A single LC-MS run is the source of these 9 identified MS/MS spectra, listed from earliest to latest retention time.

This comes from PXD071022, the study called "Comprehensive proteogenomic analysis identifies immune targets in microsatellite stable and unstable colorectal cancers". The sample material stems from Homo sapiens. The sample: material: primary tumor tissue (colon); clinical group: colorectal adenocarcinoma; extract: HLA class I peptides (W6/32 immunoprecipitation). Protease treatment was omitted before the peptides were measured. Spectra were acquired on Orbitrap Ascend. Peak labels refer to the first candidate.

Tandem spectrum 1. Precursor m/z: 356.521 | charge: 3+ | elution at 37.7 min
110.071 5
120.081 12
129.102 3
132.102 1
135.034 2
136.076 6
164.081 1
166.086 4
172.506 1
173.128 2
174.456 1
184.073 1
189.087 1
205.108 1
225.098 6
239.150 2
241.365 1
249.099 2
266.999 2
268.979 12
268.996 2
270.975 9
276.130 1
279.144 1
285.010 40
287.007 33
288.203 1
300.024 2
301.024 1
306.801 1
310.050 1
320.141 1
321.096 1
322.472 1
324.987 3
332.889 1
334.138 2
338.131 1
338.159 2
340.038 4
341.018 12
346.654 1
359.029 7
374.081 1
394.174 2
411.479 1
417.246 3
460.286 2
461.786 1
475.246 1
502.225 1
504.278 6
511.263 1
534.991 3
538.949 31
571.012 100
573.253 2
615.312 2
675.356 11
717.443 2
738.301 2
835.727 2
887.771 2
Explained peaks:
* 110.071 = Imm-H
* 132.102 = y1
* 225.098 = b2
* 288.203 = y2
* 417.246 = y3
* 504.278 = y4
* 615.312 = y5-18
Suggested sequence: SHLPESERI
Conf.: 90%
Could also be: none
Elemental formula: C45H74N14O16
From protein: Apoptotic chromatin condensation inducer in the nucleus (ACIN1, Q9UKV3)

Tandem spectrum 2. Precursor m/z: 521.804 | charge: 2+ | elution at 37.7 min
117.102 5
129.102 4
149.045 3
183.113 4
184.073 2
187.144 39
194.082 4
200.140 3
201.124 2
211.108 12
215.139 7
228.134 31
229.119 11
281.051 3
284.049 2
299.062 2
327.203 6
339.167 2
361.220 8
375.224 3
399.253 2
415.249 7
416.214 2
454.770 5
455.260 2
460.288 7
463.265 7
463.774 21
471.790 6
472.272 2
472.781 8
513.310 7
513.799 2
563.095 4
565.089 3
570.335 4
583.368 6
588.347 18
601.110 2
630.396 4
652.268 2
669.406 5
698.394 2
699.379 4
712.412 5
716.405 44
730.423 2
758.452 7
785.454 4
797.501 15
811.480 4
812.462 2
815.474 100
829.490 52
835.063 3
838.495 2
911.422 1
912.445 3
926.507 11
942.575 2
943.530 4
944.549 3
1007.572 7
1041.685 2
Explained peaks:
* 200.140 = a2
* 211.108 = b2-17
* 228.134 = b2
* 327.203 = b3
* 361.220 = y3
* 455.260 = b4
* 460.288 = y4
* 463.265 = b8^2+
* 472.272 = y8^2+
* 570.335 = y5-18
* 588.347 = y5
* 698.394 = y6-18
* 699.379 = y6-17
* 716.405 = y6
* 815.474 = y7
* 838.495 = b7
* 926.507 = y8-17
* 943.530 = y8
Suggested sequence: VQVQQVRSV
Conf.: 99%
Could also be: none
Elemental formula: C44H79N15O14
From protein: Rho GTPase-activating protein 30 (ARHGAP30, Q7Z6I6)
Likely interfering peptide: TLAQRVKEV [z=2] - b2 215.139, y3 375.224, y5 630.396, b6 669.406, y6 758.452, b7 797.501, y7 829.490, y8 942.575

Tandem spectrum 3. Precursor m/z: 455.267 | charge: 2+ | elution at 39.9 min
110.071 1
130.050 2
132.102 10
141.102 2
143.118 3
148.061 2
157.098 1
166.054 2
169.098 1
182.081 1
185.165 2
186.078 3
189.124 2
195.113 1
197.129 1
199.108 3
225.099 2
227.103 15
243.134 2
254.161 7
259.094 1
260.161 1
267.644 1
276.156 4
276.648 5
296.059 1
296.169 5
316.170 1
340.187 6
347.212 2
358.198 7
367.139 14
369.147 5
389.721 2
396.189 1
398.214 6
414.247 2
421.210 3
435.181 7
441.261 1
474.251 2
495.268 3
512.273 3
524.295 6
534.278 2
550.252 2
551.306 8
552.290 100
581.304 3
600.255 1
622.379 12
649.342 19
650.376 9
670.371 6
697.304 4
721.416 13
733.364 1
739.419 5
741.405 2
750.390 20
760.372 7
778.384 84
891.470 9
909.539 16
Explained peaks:
* 110.071 = Imm-H
* 132.102 = y1
* 143.118 = a2
* 189.124 = y2
* 260.161 = y3
* 267.644 = b5-17^2+
* 276.156 = b5^2+
* 389.721 = b8^2+
* 414.247 = b4
* 534.278 = b5-17
* 551.306 = b5
* 622.379 = a6
* 650.376 = b6
* 721.416 = b7
* 739.419 = y7
Suggested sequence: GLSRHVAGL
Conf.: 90%
Could also be: none
Elemental formula: C39H68N14O11
From protein: EMILIN-1 (EMILIN1, Q9Y6C2)
Likely interfering peptide: RPSGPGPEL [z=2] - b2 254.161, y3 358.198, b4 398.214, b5 495.268, y5 512.273, b6 552.290, b7 649.342, b8 778.384

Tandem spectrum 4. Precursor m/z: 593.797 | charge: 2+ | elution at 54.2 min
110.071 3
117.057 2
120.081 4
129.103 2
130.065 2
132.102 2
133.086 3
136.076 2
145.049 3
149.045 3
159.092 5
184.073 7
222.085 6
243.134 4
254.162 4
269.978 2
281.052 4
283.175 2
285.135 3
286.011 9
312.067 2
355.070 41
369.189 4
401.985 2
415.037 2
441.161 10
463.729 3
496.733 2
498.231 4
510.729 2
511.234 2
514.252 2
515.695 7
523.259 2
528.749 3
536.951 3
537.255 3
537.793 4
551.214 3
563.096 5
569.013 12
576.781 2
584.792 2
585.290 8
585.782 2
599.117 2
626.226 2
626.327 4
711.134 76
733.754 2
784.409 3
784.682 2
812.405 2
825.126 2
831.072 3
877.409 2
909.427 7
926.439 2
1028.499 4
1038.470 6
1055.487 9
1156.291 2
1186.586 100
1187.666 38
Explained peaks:
* 132.102 = y1
* 159.092 = Imm-W
* 243.134 = y2-18
* 254.162 = b2
* 369.189 = b3
* 463.729 = b7^2+
* 498.231 = b4
* 584.792 = precursor-18^2+
* 626.327 = b5
* 784.409 = a6
* 812.405 = b6
* 909.427 = b7-17
* 1038.470 = b8-17
* 1055.487 = b8
* 1186.586 = precursor
Suggested sequence: RPDEKWNEL
Conf.: 90%
Could also be: none
Elemental formula: C52H79N15O17
From protein: Polyphosphoinositide phosphatase (FIG4, Q92562)

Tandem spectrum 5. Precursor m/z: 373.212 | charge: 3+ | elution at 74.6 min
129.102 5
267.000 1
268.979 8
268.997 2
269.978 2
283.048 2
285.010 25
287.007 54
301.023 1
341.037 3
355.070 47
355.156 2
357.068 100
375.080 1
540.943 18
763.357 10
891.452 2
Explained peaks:
* 763.357 = y6
* 891.452 = y7
Suggested sequence: ILKGWMDRV
Conf.: 90%
Could also be: none
Elemental formula: C51H84N14O12S
From protein: Ribosyldihydronicotinamide dehydrogenase [quinone] (NQO2, P16083)

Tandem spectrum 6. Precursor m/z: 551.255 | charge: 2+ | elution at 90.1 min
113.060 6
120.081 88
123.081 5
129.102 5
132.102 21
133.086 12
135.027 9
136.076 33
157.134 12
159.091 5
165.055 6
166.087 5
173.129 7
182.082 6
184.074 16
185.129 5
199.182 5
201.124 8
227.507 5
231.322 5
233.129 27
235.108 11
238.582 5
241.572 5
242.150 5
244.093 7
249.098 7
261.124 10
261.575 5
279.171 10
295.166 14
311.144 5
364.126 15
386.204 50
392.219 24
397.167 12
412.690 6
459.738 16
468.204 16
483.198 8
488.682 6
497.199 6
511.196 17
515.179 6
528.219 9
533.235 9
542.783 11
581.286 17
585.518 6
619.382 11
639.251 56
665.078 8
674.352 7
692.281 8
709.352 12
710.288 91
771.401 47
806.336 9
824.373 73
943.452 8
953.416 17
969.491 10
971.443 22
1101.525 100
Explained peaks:
* 120.081 = Imm-F
* 132.102 = y1
* 136.076 = Imm-Y
* 249.098 = b2
* 295.166 = y2
* 364.126 = b3
* 392.219 = y3
* 483.198 = a4
* 511.196 = b4
* 528.219 = int(HDFQ)
* 639.251 = b5
* 692.281 = b6-18
* 710.288 = b6
Suggested sequence: (pyro)-QHDFQAPYL
Conf.: 99%
Could also be: none
Elemental formula: C52H68N12O15
From protein: MICOS complex subunit MIC10 (MICOS10, Q5TGZ0)
Likely interfering peptide: MHQALQDFL [z=2] - y2 279.171, b3 397.167, b4 468.204, b5 581.286, b7 824.373, b8 971.443

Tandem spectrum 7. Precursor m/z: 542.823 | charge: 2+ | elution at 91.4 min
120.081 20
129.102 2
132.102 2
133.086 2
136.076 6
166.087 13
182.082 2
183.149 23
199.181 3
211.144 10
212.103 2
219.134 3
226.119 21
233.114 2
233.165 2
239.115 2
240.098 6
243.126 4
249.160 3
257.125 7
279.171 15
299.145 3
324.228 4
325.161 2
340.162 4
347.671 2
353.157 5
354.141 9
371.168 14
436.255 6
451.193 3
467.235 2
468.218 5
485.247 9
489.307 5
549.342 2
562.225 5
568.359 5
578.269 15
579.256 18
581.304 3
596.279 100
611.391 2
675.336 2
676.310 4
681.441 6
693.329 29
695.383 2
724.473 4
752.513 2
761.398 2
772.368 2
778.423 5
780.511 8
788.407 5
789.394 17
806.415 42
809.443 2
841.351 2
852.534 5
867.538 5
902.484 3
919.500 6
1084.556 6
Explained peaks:
* 199.181 = a2
* 233.114 = y2
* 611.391 = b5
* 724.473 = b6
* 852.534 = b7
Suggested sequence: IIRDILQDV
Conf.: 90%
Could also be: none
Elemental formula: C48H85N13O15
From protein: Nuclear pore complex protein Nup205 (NUP205, Q92621)
Likely interfering peptide: QQNPQPLIF [z=2] - y1 166.087, b2 257.125, y2 279.171, b3 371.168, b4 468.218, y4 489.307, b5 596.279, b6 693.329, b7 806.415, b8 919.500

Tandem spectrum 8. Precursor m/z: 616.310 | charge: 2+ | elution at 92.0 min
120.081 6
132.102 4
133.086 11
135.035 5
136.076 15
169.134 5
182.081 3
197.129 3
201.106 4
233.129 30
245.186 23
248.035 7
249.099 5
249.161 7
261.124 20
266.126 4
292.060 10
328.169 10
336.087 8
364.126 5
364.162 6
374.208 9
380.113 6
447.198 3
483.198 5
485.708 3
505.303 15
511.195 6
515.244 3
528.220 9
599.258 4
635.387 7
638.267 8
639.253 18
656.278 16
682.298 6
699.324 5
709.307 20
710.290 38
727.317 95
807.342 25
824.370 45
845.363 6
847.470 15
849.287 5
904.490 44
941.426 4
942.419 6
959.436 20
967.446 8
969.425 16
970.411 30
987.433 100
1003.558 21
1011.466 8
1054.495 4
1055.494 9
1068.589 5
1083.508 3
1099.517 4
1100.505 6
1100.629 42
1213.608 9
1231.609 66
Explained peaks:
* 120.081 = Imm-F
* 132.102 = y1
* 136.076 = Imm-Y
* 233.129 = int(PY-28)
* 245.186 = y2
* 249.099 = b2-17
* 261.124 = int(PY)
* 266.126 = b2
* 364.126 = b3-17
* 364.162 = b6^2+
* 374.208 = int(PYL)
* 485.708 = b8-17^2+
* 505.303 = y4
* 511.195 = b4-17
* 528.220 = b4
* 638.267 = b5-18
* 639.253 = b5-17
* 656.278 = b5
* 699.324 = a6
* 709.307 = b6-18
* 710.290 = b6-17
* 727.317 = b6
* 807.342 = b7-17
* 824.370 = b7
* 959.436 = a8
* 969.425 = b8-18
* 970.411 = b8-17
* 987.433 = b8
* 1231.609 = precursor
Suggested sequence: QHDFQAPYLL
Conf.: 99%
Could also be: none
Elemental formula: C58H82N14O16
From protein: MICOS complex subunit MIC10 (MICOS10, Q5TGZ0)
Likely interfering peptide: MPVGPDAILRY [z=2] - y1 182.081, b3 328.169, y5 635.387, y7 847.470, y8 904.490, y9 1003.558

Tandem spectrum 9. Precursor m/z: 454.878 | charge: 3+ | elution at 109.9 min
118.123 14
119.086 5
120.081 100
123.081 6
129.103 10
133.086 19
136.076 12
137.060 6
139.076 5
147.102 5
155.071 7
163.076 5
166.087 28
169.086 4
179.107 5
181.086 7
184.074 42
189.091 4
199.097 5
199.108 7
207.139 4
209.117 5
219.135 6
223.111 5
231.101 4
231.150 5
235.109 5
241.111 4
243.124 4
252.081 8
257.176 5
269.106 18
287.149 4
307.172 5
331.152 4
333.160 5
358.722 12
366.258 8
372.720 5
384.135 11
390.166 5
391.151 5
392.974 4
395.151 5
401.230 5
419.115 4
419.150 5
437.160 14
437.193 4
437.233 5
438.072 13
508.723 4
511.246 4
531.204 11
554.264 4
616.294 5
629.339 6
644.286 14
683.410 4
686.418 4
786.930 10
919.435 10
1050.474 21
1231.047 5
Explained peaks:
* 120.081 = Imm-F
* 136.076 = Imm-Y
* 166.087 = y1
* 241.111 = a2
* 269.106 = b2
* 384.135 = b3
* 531.204 = b4
* 554.264 = int(KYDF)
* 616.294 = y9^2+
* 644.286 = b5
* 1050.474 = b8
Suggested sequence: MHDFLKYDFF
Conf.: 99%
Could also be: none
Elemental formula: C67H87N13O16S
From protein: Surfeit locus protein 4 (SURF4, O15260)